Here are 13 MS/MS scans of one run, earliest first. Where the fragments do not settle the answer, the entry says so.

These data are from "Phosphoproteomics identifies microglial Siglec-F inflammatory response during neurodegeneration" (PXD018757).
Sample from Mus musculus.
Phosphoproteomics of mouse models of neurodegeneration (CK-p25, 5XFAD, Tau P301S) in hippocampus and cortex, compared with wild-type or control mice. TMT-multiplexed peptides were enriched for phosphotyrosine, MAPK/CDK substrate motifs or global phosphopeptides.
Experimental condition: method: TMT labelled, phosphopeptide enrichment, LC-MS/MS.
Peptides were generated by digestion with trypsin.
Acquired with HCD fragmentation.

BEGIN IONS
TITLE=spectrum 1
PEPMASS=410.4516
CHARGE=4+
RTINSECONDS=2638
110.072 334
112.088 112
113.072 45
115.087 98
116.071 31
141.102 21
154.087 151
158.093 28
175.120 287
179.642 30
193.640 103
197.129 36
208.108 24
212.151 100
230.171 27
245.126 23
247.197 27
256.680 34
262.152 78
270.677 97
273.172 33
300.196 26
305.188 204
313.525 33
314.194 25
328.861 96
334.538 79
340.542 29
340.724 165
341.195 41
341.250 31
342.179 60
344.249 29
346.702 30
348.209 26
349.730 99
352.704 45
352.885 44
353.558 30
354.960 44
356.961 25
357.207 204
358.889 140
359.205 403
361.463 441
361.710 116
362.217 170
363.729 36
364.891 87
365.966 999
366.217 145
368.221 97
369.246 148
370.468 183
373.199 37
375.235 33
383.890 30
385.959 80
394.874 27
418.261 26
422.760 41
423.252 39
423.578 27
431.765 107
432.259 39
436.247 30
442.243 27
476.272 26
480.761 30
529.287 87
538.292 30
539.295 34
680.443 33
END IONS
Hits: {"[+229.1629]-RPGS[+79.9663]VHRT[+79.9663]PSR": "99%"}
Order not fixed by the main ion series: P2-G3, S4-T8
Peak identities:
imm. H	110.072
imm. R-NH3	112.088
y1-NH3	158.093
y1	175.120
b1++	193.640
tag ion	230.171
y2-NH3	245.126
y2	262.152
b3++	270.677
b4-H3PO4++	305.188
y3-H2O	341.195
y3-NH3	342.179
y3	359.205
parent-H3PO4++++	385.959
b6-H3PO4++	423.252
y4-H3PO4	442.243

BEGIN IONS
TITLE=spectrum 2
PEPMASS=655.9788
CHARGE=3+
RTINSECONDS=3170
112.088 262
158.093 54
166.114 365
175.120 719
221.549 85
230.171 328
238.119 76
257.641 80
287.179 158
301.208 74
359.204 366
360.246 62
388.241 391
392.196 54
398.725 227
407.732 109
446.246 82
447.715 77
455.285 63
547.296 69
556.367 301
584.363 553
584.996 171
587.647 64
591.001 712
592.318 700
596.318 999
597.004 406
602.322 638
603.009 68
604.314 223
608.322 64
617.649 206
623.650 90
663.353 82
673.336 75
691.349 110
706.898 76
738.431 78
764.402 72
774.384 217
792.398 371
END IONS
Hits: {"[+229.1629]-SETGSTISM[+15.9949]SS[+79.9663]LERR": "40%", "[+229.1629]-SETGSTIS[+79.9663]M[+15.9949]SSLERR": "30%", "[+229.1629]-SETGSTISM[+15.9949]S[+79.9663]SLERR": "20%"}
Peak identities (top candidate):
imm. R-NH3	112.088
y1-NH3	158.093
y2++	166.114
y1	175.120
tag ion	230.171
y4++	287.179
b2	446.246
b3	547.296
b4	604.314
a5	663.353
b5-H2O	673.336
b5	691.349
a6	764.402
b6-H2O	774.384
b6	792.398

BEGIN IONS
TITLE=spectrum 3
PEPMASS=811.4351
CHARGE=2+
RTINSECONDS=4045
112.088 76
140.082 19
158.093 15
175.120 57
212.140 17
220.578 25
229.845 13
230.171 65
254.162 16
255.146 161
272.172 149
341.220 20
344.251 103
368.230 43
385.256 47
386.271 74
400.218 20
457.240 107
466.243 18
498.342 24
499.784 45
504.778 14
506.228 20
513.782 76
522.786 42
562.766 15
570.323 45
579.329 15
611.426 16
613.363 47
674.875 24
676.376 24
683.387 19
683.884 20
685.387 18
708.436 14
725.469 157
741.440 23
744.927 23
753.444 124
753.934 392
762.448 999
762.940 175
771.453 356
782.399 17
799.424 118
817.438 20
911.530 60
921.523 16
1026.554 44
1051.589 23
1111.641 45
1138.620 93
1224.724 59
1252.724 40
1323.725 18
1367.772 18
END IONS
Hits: {"[+229.1629]-RSAS[+79.9663]ADNLILPR": "85%", "[+229.1629]-RS[+79.9663]ASADNLILPR": "15%"}
Order not fixed by the main ion series: S2-S4, A5-D6
Peak identities (top candidate):
imm. R-NH3	112.088
y1-NH3	158.093
y1	175.120
tag ion	230.171
y2-H2O	254.162
y2-NH3	255.146
y2	272.172
int(NLI)	341.220
y3-NH3	368.230
y3	385.256
b1	386.271
b6-H3PO4++	400.218
b7-H3PO4++	457.240
y4	498.342
b7++	506.228
b8-H3PO4++	513.782
b8++	562.766
b9-H3PO4++	570.323
y5	611.426
b4-H3PO4	613.363
y6-NH3	708.436
y6	725.469
parent-H3PO4++	762.448
b6-H3PO4	799.424
y8	911.530
b8-H3PO4	1026.554
y10-H3PO4	1051.589
y11-H3PO4	1138.620
b10-H3PO4	1252.724

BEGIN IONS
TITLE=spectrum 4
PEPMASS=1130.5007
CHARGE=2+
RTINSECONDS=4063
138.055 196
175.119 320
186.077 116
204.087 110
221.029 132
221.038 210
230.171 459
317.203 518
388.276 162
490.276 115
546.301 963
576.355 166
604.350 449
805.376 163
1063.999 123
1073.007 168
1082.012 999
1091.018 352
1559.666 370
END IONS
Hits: {"[+229.1629]-SVSTPS[+79.9663]EAGSQDSGDGAVGSR": "60%", "[+229.1629]-SVSTPSEAGS[+79.9663]QDSGDGAVGSR": "25%"}
Peak identities (top candidate):
y1	175.119
tag ion	230.171
b1	317.203
a2	388.276
y6	546.301
a4	576.355
b4	604.350
y9	805.376

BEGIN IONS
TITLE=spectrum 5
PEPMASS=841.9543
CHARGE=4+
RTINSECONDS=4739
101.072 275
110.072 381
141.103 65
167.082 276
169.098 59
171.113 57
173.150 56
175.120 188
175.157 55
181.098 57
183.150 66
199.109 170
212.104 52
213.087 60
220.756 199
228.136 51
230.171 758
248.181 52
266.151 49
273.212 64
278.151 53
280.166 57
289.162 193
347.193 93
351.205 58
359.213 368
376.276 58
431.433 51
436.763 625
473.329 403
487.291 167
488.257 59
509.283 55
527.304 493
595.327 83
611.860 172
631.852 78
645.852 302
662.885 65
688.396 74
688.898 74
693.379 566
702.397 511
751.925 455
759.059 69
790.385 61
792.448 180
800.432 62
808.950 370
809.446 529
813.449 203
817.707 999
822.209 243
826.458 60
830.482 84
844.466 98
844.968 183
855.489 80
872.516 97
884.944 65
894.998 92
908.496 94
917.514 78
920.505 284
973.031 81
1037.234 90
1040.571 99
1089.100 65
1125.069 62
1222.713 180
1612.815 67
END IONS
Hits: {"[+229.1629]-EEQK[+229.1629]SETLVNAQQTPLGT[+79.9663]PK[+229.1629]ENR": "99%"}
Order not fixed by the main ion series: Q3-K4, S5-E6, Q13-T18, P19-E21
Peak identities:
imm. Q	101.072
y1	175.120
tag ion	230.171
y2	289.162
b1	359.213
y5++	436.763
b4++	487.291
b2	488.257
b6++	595.327
y9-H3PO4++	611.860
b7++	645.852
b8++	702.397
b9++	751.925
b10-NH3++	800.432
b10++	808.950
b10++ isotope	809.446
b11++	844.466
b11++ isotope	844.968
y5-NH3	855.489
y5	872.516
b12++	908.496
y9-H3PO4	1222.713

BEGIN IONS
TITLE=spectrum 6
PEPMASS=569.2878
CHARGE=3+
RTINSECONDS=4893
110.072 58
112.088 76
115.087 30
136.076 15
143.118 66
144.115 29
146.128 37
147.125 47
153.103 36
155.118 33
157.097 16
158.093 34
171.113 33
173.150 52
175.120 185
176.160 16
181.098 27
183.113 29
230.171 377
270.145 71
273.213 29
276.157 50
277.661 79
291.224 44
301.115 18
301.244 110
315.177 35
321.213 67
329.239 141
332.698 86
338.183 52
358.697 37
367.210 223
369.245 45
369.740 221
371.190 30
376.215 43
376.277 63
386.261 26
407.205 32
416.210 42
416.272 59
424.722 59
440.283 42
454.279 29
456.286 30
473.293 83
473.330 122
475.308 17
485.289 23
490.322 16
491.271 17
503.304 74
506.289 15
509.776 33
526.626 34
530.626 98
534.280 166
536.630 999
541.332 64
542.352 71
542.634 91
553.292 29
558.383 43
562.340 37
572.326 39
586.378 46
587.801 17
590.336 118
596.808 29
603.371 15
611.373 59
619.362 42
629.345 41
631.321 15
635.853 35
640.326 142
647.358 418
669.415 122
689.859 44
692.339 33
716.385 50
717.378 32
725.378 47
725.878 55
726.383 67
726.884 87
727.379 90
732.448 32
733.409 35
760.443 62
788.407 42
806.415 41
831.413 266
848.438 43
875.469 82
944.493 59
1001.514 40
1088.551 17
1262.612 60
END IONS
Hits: {"[+229.1629]-VSSSGLDS[+79.9663]LGRYR": "99%"}
Order not fixed by the main ion series: G10-R11
Peak identities:
imm. R-NH3	112.088
imm. Y	136.076
int(GL-CO)	143.118
y1-NH3	158.093
int(GL)	171.113
y1	175.120
tag ion	230.171
y4++	276.157
a1	301.244
b1	329.239
y5++	332.698
y2	338.183
y6-H3PO4++	367.210
b2	416.272
y7-H3PO4++	424.722
a3	475.308
b3-H2O	485.289
b3	503.304
y9-H3PO4++	509.776
y4-NH3	534.280
parent-H3PO4+++	536.630
y10-H3PO4++	553.292
a4	562.340
b4-H2O	572.326
b4	590.336
y11-H3PO4++	596.808
a5	619.362
b5-H2O	629.345
b11-H3PO4++	635.853
y12-H3PO4++	640.326
b5	647.358
b12-H3PO4++	717.378
a6	732.448
y6-H3PO4	733.409
b6	760.443
y7-H3PO4	848.438
b7	875.469
b8-H3PO4	944.493

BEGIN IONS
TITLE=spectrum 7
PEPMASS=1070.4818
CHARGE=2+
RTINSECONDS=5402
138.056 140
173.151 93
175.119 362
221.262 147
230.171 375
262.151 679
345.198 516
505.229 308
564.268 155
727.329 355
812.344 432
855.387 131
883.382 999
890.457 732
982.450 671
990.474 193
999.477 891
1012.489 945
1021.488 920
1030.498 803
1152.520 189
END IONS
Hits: {"[+229.1629]-DC[+57.0215]SYGAVTS[+79.9663]PTSTLESR": "90%", "[+229.1629]-DC[+57.0215]SYGAVT[+79.9663]SPTSTLESR": "5%"}
Order not fixed by the main ion series: S3-G5, T8-S9, P10-E15
Peak identities (top candidate):
y1	175.119
tag ion	230.171
y2	262.151
b1	345.198
b2	505.229
a3	564.268
b5	812.344
a6	855.387
b6	883.382
y8	890.457
b7	982.450
parent-H3PO4++	1021.488
b9-H3PO4	1152.520

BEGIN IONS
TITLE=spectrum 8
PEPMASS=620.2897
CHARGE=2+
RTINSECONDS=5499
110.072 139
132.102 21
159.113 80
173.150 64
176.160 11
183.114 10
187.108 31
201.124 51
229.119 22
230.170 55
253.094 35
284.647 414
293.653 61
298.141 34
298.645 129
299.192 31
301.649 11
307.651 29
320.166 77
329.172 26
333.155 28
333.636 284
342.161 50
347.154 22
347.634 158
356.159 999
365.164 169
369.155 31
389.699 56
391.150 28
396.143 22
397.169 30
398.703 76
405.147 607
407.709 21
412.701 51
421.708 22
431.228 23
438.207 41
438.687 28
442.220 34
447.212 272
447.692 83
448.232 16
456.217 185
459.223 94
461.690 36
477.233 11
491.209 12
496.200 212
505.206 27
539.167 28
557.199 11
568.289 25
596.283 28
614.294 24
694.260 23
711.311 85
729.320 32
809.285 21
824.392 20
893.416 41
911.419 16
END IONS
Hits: {"[+229.1629]-S[+79.9663]C[+57.0215]HDLSVL": "99%"}
Order not fixed by the main ion series: none
Peak identities:
imm. H	110.072
y1	132.102
int(SV-CO)	159.113
int(LS-H2O)	183.114
int(SV)	187.108
int(LS)	201.124
int(DL)	229.119
tag ion	230.170
int(HD)	253.094
b4-H3PO4++	356.159
b4-H2O++	396.143
b1	397.169
b4++	405.147
b5-H3PO4++	412.701
b6-H3PO4++	456.217
b2-H3PO4	459.223
b5++	461.690
b6-H2O++	496.200
b6++	505.206
b2	557.199
b3-H3PO4	596.283
b3	694.260
b4-H3PO4	711.311
b4	809.285
b5-H3PO4	824.392
b6-H3PO4	911.419

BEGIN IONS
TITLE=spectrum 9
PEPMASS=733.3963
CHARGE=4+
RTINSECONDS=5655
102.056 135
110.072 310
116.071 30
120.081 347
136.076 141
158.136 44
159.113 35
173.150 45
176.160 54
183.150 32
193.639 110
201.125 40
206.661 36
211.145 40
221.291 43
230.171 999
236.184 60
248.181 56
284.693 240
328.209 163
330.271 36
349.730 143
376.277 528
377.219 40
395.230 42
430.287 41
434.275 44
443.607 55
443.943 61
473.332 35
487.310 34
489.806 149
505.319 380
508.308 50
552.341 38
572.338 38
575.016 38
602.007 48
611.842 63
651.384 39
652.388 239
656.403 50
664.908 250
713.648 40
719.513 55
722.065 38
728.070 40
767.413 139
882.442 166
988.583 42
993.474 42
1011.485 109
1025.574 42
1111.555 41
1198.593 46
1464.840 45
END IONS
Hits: {"[+229.1629]-RLS[+79.9663]SASTGK[+229.1629]PPLSVEDDFEK[+229.1629]": "85%", "[+229.1629]-RLSS[+79.9663]ASTGK[+229.1629]PPLSVEDDFEK[+229.1629]": "10%"}
Order not fixed by the main ion series: L2-V14
Peak identities (top candidate):
imm. E	102.056
imm. F	120.081
int(PL-CO)	183.150
b1++	193.639
int(LS)	201.125
int(PL)	211.145
tag ion	230.171
b3-H3PO4++	284.693
b4-H3PO4++	328.209
y1	376.277
int(PPLS)	395.230
y2-H2O	487.310
y2	505.319
y3	652.388
b9-H3PO4++	664.908
y4	767.413
y5	882.442
y6-H2O	993.474
y6	1011.485

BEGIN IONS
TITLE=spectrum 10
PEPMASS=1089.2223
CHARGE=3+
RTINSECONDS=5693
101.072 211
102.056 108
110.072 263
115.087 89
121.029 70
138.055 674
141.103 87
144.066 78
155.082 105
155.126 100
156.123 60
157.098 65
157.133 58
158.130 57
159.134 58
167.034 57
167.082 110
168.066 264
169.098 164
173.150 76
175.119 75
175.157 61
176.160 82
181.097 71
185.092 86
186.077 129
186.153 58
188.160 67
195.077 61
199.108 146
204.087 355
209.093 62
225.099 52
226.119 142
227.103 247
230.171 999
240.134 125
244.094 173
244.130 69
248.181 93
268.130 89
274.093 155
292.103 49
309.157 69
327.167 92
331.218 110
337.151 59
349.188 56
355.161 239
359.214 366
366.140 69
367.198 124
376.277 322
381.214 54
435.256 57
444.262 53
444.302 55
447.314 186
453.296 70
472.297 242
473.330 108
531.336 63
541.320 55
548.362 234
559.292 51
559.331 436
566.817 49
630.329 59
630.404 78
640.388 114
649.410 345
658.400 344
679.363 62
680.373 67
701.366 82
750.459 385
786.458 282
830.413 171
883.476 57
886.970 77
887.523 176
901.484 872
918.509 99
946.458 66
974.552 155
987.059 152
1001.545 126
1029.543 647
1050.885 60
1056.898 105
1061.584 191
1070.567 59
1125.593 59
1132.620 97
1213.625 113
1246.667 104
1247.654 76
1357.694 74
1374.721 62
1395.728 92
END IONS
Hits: {"[+229.1629]-ELSVQDQPSLS[+79.9663]PTSLQNASSHTTTAK[+229.1629]": "90%"}
Order not fixed by the main ion series: P8-S9, L10-S11, P12-L15
Peak identities:
imm. Q	101.072
imm. E	102.056
imm. H	110.072
int(PS-CO)	157.098
int(PS-H2O)	167.082
int(PT-H2O)	181.097
int(PS)	185.092
int(PT)	199.108
int(SH)	225.099
int(QP)	226.119
tag ion	230.171
int(QD)	244.094
a1	331.218
b1	359.214
y1	376.277
y6-H2O++	435.256
y6++	444.262
a2	444.302
y2	447.314
b2	472.297
a3	531.336
b3-H2O	541.320
y3	548.362
b3	559.331
y9++	566.817
a4	630.404
b4-H2O	640.388
y4	649.410
b4	658.400
y5	750.459
b5	786.458
b6-H2O	883.476
y15++	886.970
y6	887.523
b6	901.484
y7	974.552
a7	1001.545
b7	1029.543
y8	1061.584
y9	1132.620
b9	1213.625
y10	1246.667
y11-NH3	1357.694
y11	1374.721
b11-H3PO4	1395.728

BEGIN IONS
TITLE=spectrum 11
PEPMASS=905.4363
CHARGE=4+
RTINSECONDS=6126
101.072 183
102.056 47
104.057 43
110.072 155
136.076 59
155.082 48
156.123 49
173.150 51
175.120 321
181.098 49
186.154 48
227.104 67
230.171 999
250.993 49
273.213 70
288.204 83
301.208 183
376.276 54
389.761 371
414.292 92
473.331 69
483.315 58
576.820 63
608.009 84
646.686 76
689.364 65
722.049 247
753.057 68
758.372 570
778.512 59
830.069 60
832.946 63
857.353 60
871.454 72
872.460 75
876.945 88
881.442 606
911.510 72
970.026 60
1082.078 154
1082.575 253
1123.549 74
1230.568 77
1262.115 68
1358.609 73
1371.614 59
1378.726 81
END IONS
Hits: {"[+229.1629]-AIS[+79.9663]C[+57.0215]DLQDDEPEDSK[+229.1629]PEEEDVFK[+229.1629]R": "90%"}
Order not fixed by the main ion series: S3-E10, P11-D13, S14-K15, P16-D20, V21-K23
Peak identities:
imm. Q	101.072
imm. E	102.056
y1	175.120
tag ion	230.171
a1	273.213
b1	301.208
y4++	389.761
b2	414.292
b3-H3PO4	483.315
y11+++	608.009
y9++	689.364
b5-H3PO4	758.372
y4	778.512
b6-H3PO4	871.454
b6-H3PO4 isotope	872.460
y11++	911.510
y14++	1082.078
y14++ isotope	1082.575
b10-H3PO4	1358.609

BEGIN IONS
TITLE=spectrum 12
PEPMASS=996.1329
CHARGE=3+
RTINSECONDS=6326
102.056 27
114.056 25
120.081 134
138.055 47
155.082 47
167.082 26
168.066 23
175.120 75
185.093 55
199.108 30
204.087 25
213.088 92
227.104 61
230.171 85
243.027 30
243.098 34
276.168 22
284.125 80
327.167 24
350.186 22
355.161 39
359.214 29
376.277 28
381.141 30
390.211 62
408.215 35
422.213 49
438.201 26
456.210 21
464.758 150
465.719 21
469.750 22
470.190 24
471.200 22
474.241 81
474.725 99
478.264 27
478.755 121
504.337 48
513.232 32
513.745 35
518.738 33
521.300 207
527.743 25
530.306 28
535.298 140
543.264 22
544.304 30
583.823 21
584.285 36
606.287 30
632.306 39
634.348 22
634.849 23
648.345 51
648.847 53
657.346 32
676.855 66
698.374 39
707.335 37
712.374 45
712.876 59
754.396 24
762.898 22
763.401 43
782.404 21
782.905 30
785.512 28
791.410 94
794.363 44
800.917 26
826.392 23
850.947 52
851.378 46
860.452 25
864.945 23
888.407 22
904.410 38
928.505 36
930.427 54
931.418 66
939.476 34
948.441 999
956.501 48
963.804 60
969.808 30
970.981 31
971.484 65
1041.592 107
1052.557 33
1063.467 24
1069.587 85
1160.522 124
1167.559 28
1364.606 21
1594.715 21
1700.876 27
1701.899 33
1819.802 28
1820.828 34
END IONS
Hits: {"[+229.1629]-EDS[+79.9663]RGSLIPEGATGFPDPGSTSENTR": "85%", "[+229.1629]-EDSRGS[+79.9663]LIPEGATGFPDPGSTSENTR": "10%"}
Order not fixed by the main ion series: S3-S6, P9-T13, G14-F15, P18-G19, S22-E23
Peak identities (top candidate):
imm. E	102.056
imm. F	120.081
int(PG)	155.082
y1	175.120
int(PD-CO)	185.093
int(PE-CO)	199.108
int(PD)	213.088
int(PE)	227.104
tag ion	230.171
y2	276.168
int(PEG)	284.125
b4-H3PO4++	350.186
int(PEGA)	355.161
b1	359.214
y3	390.211
b6-H3PO4++	422.213
int(PEGAT)	456.210
y9-H2O++	465.719
b6++	471.200
b2	474.241
y9++	474.725
b7-H3PO4++	478.755
int(PEGATG)	513.232
b7-H2O++	518.738
b7++	527.743
b8-H3PO4++	535.298
b3-H3PO4	543.264
b9-H3PO4++	583.823
b8++	584.285
y5	606.287
b10-H3PO4++	648.345
b10-H3PO4++ isotope	648.847
b11-H3PO4++	676.855
y6	707.335
b12-H3PO4++	712.374
b12-H3PO4++ isotope	712.876
b13-H3PO4++	762.898
b14-H3PO4++	791.410
y7	794.363
b15-H3PO4++	864.945
y9-H2O	930.427
y9-NH3	931.418
y9	948.441
b7-H3PO4	956.501
b17-H3PO4++	970.981
b17-H3PO4++ isotope	971.484
y10	1063.467
b8-H3PO4	1069.587
y11	1160.522
b8	1167.559
y13	1364.606
y18	1819.802

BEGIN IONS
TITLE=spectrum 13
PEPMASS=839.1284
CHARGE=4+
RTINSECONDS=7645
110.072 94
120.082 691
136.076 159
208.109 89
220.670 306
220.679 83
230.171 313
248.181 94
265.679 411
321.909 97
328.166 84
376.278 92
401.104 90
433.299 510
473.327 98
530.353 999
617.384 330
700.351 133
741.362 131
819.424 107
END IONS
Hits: {"[+229.1629]-QS[+79.9663]PIPNY[+79.9663]FC[+57.0215]NEETM[+15.9949]C[+57.0215]SFLLSGPK[+229.1629]": "25%", "[+229.1629]-QS[+79.9663]PIPNYFC[+57.0215]NEETM[+15.9949]C[+57.0215]S[+79.9663]FLLSGPK[+229.1629]": "15%", "[+229.1629]-QS[+79.9663]PIPNYFC[+57.0215]NEET[+79.9663]M[+15.9949]C[+57.0215]SFLLSGPK[+229.1629]": "10%"}
Peak identities (top candidate):
imm. F	120.082
imm. Y	136.076
tag ion	230.171
y3++	265.679
y1	376.278
y2	473.327
y3	530.353
y4	617.384